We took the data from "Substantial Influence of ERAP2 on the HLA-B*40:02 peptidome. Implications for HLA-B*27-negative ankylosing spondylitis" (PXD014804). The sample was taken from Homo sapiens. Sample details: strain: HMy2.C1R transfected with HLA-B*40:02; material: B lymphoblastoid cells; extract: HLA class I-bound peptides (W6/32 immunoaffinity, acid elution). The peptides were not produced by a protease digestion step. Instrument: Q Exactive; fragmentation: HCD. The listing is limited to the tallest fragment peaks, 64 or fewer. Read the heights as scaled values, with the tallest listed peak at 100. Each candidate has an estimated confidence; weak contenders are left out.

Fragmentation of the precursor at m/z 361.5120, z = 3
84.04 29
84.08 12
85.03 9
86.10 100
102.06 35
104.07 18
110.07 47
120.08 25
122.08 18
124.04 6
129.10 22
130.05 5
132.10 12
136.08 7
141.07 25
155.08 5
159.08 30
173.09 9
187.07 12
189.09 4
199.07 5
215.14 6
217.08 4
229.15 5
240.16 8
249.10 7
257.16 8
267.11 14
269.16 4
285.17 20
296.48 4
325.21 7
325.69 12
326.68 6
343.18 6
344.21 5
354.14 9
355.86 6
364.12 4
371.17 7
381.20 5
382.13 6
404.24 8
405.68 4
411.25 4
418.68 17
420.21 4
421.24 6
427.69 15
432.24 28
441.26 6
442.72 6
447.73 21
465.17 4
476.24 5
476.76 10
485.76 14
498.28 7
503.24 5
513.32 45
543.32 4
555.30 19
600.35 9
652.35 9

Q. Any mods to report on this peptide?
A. Nope.

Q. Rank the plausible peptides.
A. HESEGGRTPL
Assignment confidence: 99%
Also possible: n/a

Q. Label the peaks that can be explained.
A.
84.04	immonium E-H2O
86.10	immonium L/I
102.06	immonium E
110.07	immonium H
132.10	y1
229.15	y2
249.10	b2-H2O
267.11	b2
354.14	b3
418.68	b8-H2O^2+
427.69	b8^2+
465.17	b4-H2O
543.32	y5
600.35	y6

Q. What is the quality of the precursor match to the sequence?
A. Calculated m/z: 361.5124; error: -1.0 ppm.

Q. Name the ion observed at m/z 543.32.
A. The identity of the m/z 543.32 peak is y5: the last 5 residues (GRTPL), charge 1+.

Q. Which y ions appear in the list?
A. y1, y2, y5 and y6.

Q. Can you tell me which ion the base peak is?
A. The peak at m/z 86.10 is the ion immonium L/I, which here means the immonium ion of leucine or isoleucine.